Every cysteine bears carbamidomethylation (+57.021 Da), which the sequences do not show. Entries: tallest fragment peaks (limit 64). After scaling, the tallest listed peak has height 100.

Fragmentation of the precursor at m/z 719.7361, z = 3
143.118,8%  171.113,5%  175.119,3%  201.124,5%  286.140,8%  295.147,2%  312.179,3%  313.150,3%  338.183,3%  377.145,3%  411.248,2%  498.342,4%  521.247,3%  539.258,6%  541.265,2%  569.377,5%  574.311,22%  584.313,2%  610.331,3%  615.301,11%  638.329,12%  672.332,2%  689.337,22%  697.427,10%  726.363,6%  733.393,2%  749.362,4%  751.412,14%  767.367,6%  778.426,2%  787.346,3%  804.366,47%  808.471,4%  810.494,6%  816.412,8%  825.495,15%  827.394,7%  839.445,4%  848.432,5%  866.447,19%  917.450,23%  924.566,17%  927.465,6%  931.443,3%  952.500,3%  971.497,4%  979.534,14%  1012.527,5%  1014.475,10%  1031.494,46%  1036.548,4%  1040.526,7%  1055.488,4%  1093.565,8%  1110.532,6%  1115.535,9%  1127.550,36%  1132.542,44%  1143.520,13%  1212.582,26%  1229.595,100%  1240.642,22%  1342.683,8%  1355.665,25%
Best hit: TSIQLELGEYVVQQAPLLR, 0.90
Elemental formula: C97H161N25O30
Calculated monoisotopic mass: 2156.1841 Da
Mass error: +1.1 ppm
Cleavages seen: 7 of 18
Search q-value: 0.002
Stretches of unproven order: T1-E9, Y10-V11, P16-L18
Fragment matches: 175.119 [y(1)]; 498.342 [y(4)]; 569.377 [y(5)]; 697.427 [y(6)]; 825.495 [y(7)]; 924.566 [y(8)]; 971.497 [b(9)]; 808.471 [y(7)-NH3]

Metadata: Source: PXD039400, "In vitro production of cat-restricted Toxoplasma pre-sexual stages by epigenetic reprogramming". The study's record names Homo sapiens and Toxoplasma gondii RH. Recorded for this sample: strain: RH AP2XII-1 mAID / AP2XI-2 mAID; material: infected human foreskin fibroblast cells; genotype: AP2XII-1 and AP2XI-2 conditional double knockdown (auxin-inducible degron); treatment: indole-3-acetic acid (AP2 depletion); time: 48 h; medium: DMEM with 10% fetal bovine serum. The digest was prepared with trypsin. MS/MS acquired on Q Exactive HF.